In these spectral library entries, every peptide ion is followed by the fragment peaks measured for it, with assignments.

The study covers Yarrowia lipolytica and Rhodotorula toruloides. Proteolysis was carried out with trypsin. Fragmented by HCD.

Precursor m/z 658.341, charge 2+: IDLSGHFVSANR
110.07 9 imm H
136.07 18
148.06 8
175.12 9 y(1)
178.32 8
183.11 4
195.09 4 internal GH
201.12 12 a(2)
229.12 22 b(2)
235.09 14
244.09 5
261.08 4
266.12 5
278.11 8
282.12 4 internal SGH
284.16 6
313.11 8
331.12 8
342.20 8 b(3)
349.14 4
355.16 4
360.20 5 y(3)
379.21 5
415.72 34 y(7)++
444.23 21 y(8)++
447.23 28 y(4)
487.74 41 y(9)++
509.23 10
510.23 7
526.27 5
527.24 11
535.28 9 y(10)-H2O++
544.28 100 y(10)++
546.30 40 y(5)
565.74 4
595.32 13 a(6)
601.80 45 y(11)++
622.33 7
623.31 22 b(6)
640.32 15
649.34 40 p-H2O++
649.83 10 p-NH3++
680.32 8
693.37 72 y(6)
710.40 8
737.83 5
770.38 14 b(7)
779.41 4
794.36 7
830.43 23 y(7)
836.44 6
837.43 9
838.46 9
869.45 15 b(8)
887.45 40 y(8)
956.48 4 b(9)
967.48 10
974.48 43 y(9)
1036.52 7
1037.52 11
1081.54 8
1087.57 14 y(10)
1151.56 5
1202.59 7 y(11)
ID confidence: firm, 99%